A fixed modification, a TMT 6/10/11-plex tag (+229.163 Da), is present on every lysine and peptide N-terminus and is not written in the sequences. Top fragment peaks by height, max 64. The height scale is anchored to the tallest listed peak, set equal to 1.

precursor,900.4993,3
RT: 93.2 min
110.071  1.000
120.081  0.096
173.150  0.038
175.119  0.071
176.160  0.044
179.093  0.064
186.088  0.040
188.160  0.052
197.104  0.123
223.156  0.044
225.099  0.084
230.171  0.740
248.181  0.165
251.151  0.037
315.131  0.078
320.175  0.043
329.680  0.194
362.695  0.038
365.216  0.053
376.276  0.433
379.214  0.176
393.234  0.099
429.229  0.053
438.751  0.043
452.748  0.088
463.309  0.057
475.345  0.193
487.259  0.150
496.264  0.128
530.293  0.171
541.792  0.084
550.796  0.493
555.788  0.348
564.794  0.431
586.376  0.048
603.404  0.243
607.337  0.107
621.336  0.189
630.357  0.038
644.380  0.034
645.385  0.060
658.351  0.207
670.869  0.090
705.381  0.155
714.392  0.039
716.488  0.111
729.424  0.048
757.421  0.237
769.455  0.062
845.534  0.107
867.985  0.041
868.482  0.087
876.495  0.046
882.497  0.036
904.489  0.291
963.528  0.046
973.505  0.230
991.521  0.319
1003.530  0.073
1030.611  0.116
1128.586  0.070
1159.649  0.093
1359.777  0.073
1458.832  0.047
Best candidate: YHQVFSHIVSLEGQEIQVK
P(correct): 99%
PTMs: only the fixed ones | Theoretical neutral mass: 2698.4848 Da | Species: Homo sapiens | Residues whose order the peaks leave open: G13-Q14
Peak labels:
110.071 imm H
120.081 imm F
186.088 internal GQ
197.104 internal SH-CO
223.156 internal HI-CO
225.099 internal SH
230.171 tag ion
251.151 internal HI
315.131 internal EGQ
329.680 b(3)++
376.276 y(1)
379.214 b(4)++
393.234 b(1)
452.748 b(5)++
475.345 y(2)
487.259 b(6)-H2O++
496.264 b(6)++
530.293 b(2)
555.788 b(7)-H2O++
564.794 b(7)++
586.376 y(3)-NH3
603.404 y(3)
621.336 b(8)++
630.357 a(3)
658.351 b(3)
670.869 b(9)++
705.381 b(10)-H2O++
714.392 b(10)++
716.488 y(4)
729.424 a(4)
757.421 b(4)
845.534 y(5)
876.495 a(5)
904.489 b(5)
963.528 y(15)-NH3++
973.505 b(6)-H2O
991.521 b(6)
1030.611 y(7)
1128.586 b(7)
1159.649 y(8)
1359.777 y(10)
1458.832 y(11)

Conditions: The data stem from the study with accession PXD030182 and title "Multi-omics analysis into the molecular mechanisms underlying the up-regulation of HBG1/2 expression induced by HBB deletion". organism=Homo sapiens. Sample conditions: strain: HUDEP2; material: cells; mixed conditions: wild type and HBB knockout. Proteins were cut into peptides with trypsin. Instrument: LTQ Orbitrap (fragmentation by HCD).